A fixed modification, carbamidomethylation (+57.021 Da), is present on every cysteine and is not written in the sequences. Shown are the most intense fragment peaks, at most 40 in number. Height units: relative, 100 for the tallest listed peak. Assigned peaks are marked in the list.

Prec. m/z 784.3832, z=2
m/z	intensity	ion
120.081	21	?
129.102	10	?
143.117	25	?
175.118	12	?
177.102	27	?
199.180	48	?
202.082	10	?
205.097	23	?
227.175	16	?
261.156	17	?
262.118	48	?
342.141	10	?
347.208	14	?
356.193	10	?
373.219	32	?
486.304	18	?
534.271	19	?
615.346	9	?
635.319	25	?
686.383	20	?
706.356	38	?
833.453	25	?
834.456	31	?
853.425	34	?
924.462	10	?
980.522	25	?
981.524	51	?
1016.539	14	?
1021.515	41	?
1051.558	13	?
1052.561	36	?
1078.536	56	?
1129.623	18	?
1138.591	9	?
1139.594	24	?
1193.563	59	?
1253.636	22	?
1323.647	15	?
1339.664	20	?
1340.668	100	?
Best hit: no reliable match

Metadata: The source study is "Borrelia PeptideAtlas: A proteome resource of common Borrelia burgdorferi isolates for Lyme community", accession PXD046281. Sample from Borreliella burgdorferi. Recorded for this sample: run type: fraction series; strain: B31-5A4; extract: total proteome, high pH reversed-phase fractionation; fraction: fraction 9.